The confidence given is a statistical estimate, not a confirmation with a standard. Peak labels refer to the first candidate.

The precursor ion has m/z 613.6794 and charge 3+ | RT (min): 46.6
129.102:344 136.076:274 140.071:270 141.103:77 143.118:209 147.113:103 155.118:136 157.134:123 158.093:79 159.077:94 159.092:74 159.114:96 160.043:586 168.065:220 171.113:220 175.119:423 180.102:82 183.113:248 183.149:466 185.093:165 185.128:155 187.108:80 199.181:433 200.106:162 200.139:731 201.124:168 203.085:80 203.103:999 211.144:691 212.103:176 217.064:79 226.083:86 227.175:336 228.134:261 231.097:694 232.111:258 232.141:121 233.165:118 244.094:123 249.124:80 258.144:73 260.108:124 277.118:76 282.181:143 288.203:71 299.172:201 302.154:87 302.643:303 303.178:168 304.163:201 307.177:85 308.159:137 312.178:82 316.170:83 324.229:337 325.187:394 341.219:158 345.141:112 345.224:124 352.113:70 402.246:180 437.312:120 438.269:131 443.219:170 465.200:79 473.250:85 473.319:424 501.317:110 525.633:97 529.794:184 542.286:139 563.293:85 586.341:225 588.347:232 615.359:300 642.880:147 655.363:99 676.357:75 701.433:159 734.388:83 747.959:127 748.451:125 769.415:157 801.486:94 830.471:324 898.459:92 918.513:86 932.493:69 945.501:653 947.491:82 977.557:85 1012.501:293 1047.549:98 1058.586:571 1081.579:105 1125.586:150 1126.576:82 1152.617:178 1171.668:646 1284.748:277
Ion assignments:
158.09  y1-17
175.12  y1
203.10  a2
231.10  b2
232.14  y2
324.23  internal PLI
325.19  internal NPL
345.14  b3
345.22  y3
437.31  internal PLIL
438.27  internal NPLI
473.25  y8^2+
473.32  y4
529.79  y9^2+
586.34  y10^2+
588.35  y5
642.88  y11^2+
701.43  y6
830.47  y7
945.50  y8
1058.59  y9
1171.67  y10
1284.75  y11
Sequence: TENPLILIDEIDKLGR (0.99)
Modified residues: none
Calculated mass: 1838.0149 Da
Precursor mass error: +0.8 ppm
Matched intensity: 36%
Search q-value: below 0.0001
Protein: Lon protease homolog, mitochondrial (EmuJ_000324100, A0A068Y1B0)
Residues: 605-620

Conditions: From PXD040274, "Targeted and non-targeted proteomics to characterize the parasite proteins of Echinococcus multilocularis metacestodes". This sample is of Echinococcus multilocularis origin. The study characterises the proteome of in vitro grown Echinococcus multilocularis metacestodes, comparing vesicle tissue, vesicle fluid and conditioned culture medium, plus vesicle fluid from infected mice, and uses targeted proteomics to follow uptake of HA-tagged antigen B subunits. The sample was digested using trypsin. Fragmentation method: HCD.